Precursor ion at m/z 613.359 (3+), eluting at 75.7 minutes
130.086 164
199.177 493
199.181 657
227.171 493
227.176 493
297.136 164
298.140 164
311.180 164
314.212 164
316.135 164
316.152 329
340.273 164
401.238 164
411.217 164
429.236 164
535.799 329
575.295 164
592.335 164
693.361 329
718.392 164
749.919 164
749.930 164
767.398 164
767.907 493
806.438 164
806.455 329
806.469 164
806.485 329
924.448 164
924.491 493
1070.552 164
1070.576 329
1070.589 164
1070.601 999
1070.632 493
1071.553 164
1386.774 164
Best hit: IILISDIPNVGKEGEIK
Assignment confidence: 0.90
Molecular formula: C83H144N20O26
Bonds covered: 6 of 16
Precursor neutral mass: 1837.055 Da
Stretches of unproven order: S5-D6, P8-K12, E13-K17
Annotated peaks:
| m/z | ion |
|---|---|
| 575.30 | y5 |
| 1070.59 | y10 |
| 535.80 | y10²⁺ |
| 592.34 | y11²⁺ |
| 693.36 | y13²⁺ |
| 749.92 | y14²⁺ |
| 806.46 | y15²⁺ |
| 227.18 | b2 |
| 130.09 | y1-NH3 |
| 429.24 | y4-NH3 |
| 199.18 | a2 |
| 298.14 | int(ISD-H2O) |
| 316.15 | int(ISD) |

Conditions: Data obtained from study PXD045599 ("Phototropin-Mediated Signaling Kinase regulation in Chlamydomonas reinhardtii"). The analysed material came from Chlamydomonas reinhardtii. The proteins had been digested by trypsin. The instrument was TripleTOF 5600.